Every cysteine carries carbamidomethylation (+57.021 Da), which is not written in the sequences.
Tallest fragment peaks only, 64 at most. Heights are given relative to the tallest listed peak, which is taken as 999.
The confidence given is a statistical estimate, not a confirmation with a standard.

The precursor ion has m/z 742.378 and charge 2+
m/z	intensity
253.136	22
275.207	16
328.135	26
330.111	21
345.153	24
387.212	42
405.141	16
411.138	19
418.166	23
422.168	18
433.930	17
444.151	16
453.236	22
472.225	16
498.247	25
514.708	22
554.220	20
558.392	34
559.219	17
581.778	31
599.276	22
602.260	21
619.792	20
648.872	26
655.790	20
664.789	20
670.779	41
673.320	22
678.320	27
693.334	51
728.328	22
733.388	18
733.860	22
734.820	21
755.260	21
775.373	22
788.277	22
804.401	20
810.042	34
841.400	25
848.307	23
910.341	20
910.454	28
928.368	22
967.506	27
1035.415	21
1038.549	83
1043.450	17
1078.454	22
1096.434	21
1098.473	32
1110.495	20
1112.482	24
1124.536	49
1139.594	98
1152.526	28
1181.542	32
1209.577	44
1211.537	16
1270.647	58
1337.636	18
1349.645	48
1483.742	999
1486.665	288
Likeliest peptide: VNMTAEEEGLLKK with a sodium ion in place of a proton (+21.982 Da); the site is not settled 40%; alternatively other 60%
Measured neutral mass: 1482.741 Da
Matched peaks: y2 at 275.21 | b3-NH3 at 328.14 | b3 at 345.15 | y5 at 558.39 | precursor-NH3^2 at 733.86 | y8 at 967.51 | y9 at 1038.55 | b10-H2O at 1078.45 | y10 at 1139.59 | y11 at 1270.65 | b12 at 1337.64 | precursor at 1483.74

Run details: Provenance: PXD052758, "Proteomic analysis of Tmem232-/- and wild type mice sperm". This sample is of Mus musculus origin. Recorded for this sample: material: sperm from caudal epididymis; time: 8 weeks old; multiplexed genotypes: Tmem232 knockout and wild type. The protease here was trypsin. Analysis was carried out on timsTOF Pro. Where isotope peaks gave a fragment's charge, it was converted to its singly charged m/z.